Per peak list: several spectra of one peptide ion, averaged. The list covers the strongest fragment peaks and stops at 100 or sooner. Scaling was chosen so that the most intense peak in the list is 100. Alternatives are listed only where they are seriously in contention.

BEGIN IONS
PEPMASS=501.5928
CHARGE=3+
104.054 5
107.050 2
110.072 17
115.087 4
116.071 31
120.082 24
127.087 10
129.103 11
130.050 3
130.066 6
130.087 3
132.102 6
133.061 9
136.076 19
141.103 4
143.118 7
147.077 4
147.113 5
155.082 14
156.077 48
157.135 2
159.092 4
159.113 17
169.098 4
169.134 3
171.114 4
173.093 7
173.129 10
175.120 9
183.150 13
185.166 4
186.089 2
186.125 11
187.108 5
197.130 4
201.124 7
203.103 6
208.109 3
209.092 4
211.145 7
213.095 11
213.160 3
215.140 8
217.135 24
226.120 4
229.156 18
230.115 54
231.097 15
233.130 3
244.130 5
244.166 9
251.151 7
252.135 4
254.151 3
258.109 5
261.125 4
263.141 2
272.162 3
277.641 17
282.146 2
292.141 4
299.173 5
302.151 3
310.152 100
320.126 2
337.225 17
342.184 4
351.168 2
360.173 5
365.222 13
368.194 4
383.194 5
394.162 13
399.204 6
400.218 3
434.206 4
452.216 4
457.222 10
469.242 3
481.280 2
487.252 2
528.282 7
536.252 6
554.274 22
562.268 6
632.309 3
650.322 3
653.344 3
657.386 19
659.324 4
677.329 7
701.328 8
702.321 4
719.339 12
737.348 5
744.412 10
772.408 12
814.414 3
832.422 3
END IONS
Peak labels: y3 310.152, y1 156.077, Imm-F 120.082, y5 554.274, Imm-Y 136.076, Imm-H 110.072, y5^2 277.641, b7-H2O 719.339, y4 457.222, int(PFPG) 399.204, b3 299.173, b4-NH3 383.194, b7 737.348, y3-H2O 292.141, int(PFP) 342.184, b8-H2O 832.422, b5-H2O 469.242, int(GIT-H2O) 254.151, b4 400.218, int(FPG) 302.151, b6-H2O 632.309, y6 653.344, int(GIT) 272.162, b6 650.322, b2 186.089, b5 487.252, b3-NH3 282.146
Plausible peptides:
  QGITSYSLVPFPGH	99%
Molecular formula: C70H103N17O20
Share of listed intensity explained: 36%
Cleavages seen: 11 of 13
From protein: Adenine phosphoribosyltransferase (apt, P69503)
Residues: 170-183

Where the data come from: Biological source: Escherichia coli. Fragmentation by HCD.